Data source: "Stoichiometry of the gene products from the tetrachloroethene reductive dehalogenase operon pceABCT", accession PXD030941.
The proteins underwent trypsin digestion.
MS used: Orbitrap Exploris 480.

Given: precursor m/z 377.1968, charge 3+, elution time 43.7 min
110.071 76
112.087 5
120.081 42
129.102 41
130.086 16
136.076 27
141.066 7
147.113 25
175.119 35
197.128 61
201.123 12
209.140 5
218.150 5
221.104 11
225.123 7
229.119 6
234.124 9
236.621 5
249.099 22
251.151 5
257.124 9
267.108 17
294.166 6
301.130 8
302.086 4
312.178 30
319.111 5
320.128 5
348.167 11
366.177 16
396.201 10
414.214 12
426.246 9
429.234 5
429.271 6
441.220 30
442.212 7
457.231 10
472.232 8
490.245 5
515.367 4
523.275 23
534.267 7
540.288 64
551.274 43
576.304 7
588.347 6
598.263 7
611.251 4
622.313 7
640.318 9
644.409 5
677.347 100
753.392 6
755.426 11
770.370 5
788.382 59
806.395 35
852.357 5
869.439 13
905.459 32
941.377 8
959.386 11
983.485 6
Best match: (pyro)-QLVEHVEHR
Posterior probability: 0.99
Chemical formula: C49H76N16O15
Theoretical neutral mass: 1128.5676 Da
Share of listed intensity explained: 56%
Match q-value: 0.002
Labelled peaks: 110.071: Imm-H, 112.087: Imm-R-NH3, 175.119: y1, 197.128: a2, 201.123: internal VE-CO, 225.123: b2, 229.119: internal VE, 249.099: internal EH-H2O, 267.108: internal EH, 294.166: y2-H2O, 312.178: y2, 348.167: internal VEH-H2O, 366.177: internal VEH, 441.220: y3, 540.288: y4, 677.347: y5, 788.382: y6-H2O, 806.395: y6, 905.459: y7